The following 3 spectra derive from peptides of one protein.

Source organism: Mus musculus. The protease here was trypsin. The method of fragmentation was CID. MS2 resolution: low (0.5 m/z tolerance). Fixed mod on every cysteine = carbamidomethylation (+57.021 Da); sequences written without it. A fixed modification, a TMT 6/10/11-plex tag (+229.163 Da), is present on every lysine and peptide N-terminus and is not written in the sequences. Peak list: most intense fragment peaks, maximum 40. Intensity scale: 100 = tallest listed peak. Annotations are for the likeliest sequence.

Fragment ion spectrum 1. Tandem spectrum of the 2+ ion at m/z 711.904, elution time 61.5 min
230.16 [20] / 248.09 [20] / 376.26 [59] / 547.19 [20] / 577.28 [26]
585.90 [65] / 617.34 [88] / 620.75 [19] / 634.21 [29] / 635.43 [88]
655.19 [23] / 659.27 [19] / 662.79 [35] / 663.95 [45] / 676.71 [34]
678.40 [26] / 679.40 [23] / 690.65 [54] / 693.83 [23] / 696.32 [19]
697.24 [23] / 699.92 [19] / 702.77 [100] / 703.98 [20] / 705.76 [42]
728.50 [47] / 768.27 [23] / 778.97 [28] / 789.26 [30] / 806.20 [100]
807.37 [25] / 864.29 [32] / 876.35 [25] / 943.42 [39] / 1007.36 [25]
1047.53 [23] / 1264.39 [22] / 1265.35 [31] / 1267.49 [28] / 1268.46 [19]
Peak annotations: 376.26: y1 +K; 617.34: y3 +QL; 789.26: y5 +GD; 876.35: y6 +S; 1007.36: y7 +M; 547.19: b3 +SVM; 634.21: b4 +S; 806.20: b6 +GD; 1047.53: b8 +QL; 702.77: precursor-18^2; 807.37: b6 M+1
What it could be:
1) SVMSGDQLK [98%]

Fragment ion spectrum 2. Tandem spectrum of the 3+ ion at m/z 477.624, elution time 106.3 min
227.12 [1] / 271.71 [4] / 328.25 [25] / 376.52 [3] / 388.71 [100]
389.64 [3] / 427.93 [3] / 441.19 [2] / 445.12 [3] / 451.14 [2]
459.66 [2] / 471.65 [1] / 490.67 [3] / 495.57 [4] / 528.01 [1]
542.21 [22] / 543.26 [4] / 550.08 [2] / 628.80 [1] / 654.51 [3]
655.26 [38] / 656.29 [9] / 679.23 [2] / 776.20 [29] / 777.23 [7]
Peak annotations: 451.14: y3 +YLR; 679.23: y5 +EV; 776.20: y6 +P; 388.71: y6^2; 445.12: y7^2 +I; 542.21: b3 +ALQ; 655.26: b4 +I; 328.25: b4^2; 376.52: b5^2 +P; 490.67: b7^2 +EV; 543.26: b3 M+1; 656.29: b4 M+1; 777.23: y6 M+1
What it could be:
1) ALQIPEVYLR [99%]

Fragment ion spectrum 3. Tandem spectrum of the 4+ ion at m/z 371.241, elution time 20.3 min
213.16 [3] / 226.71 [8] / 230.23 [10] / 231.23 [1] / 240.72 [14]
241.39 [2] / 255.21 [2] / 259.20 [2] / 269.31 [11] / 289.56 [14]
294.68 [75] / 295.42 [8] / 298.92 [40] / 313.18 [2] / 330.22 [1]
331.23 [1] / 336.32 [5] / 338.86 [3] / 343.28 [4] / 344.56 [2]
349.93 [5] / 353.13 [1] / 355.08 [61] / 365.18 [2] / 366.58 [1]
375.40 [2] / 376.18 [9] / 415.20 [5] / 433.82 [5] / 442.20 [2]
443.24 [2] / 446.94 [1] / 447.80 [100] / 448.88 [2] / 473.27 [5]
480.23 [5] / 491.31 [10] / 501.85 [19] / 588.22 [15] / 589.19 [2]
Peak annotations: 376.18: y1 +K; 491.31: y2 +D; 588.22: y3 +P; 294.68: y3^2; 501.85: y5^2 +GK; 343.28: b1 +L; 480.23: b2 +H; 240.72: b2^2; 269.31: b3^2 +G; 447.80: b4^2 +K; 298.92: b4^3; 589.19: y3 M+1
What it could be:
1) LHGKPDK [99%]

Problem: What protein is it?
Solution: GTPase-activating protein and VPS9 domain-containing protein 1 (Gapvd1, Q6PAR5).

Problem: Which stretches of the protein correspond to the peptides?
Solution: SVMSGDQLK (423-431), LHGKPDK (555-561), ALQIPEVYLR (1341-1350).

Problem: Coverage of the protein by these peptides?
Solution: Sequence coverage: 26/1458 residues, 2%.